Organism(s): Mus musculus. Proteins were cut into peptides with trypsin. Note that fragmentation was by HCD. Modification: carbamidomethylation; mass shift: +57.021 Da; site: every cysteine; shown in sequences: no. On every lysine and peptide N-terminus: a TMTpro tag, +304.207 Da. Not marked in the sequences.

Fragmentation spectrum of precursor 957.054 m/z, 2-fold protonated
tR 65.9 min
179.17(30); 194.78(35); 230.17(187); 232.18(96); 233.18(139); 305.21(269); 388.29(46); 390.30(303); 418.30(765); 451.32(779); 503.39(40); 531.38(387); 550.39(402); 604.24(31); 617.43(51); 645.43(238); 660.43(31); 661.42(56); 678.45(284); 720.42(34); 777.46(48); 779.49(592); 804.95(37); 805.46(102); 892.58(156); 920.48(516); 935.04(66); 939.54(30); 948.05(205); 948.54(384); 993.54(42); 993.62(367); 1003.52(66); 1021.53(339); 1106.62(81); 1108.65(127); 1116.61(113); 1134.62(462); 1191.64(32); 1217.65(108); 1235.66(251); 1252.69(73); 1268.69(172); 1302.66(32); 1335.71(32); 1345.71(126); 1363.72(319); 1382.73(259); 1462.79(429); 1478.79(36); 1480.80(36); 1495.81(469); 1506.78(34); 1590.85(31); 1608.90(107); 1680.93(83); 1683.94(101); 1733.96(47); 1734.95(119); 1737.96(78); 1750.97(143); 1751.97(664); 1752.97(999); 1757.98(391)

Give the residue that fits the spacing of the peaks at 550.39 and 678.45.
Gap: 128.06 | Match: glutamine (Q) | Residue mass: 128.06

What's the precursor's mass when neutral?
The calculation (m/z − 1.00728) × 2 returns 1912.093 Da.

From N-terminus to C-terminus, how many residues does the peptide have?
Residues: 11.

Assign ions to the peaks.
| m/z | ion |
|---|---|
| 305.21 | tag ion |
| 390.30 | a1 |
| 418.30 | b1 |
| 451.32 | y1 |
| 503.39 | a2 |
| 531.38 | b2 |
| 550.39 | y2 |
| 617.43 | a3 |
| 645.43 | b3 |
| 660.43 | y3-H2O |
| 661.42 | y3-NH3 |
| 678.45 | y3 |
| 777.46 | a4 |
| 779.49 | y4 |
| 805.46 | b4 |
| 892.58 | y5 |
| 920.48 | b5 |
| 948.05 | precursor-H2O++ |
| 948.54 | precursor-NH3++ |
| 993.54 | a6 |
| 993.62 | y6 |
| 1003.52 | b6-H2O |
| 1021.53 | b6 |
| 1106.62 | a7 |
| 1108.65 | y7 |
| 1116.61 | b7-H2O |
| 1134.62 | b7 |
| 1217.65 | b8-H2O |
| 1235.66 | b8 |
| 1268.69 | y8 |
| 1345.71 | b9-H2O |
| 1363.72 | b9 |
| 1382.73 | y9 |
| 1462.79 | b10 |
| 1478.79 | y10-NH3 |
| 1495.81 | y10 |

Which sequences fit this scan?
{"ILNCDTITQVK": "near certain"}

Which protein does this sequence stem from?
Plexin-A4 (Plxna4, Q80UG2), residues 1518 to 1528.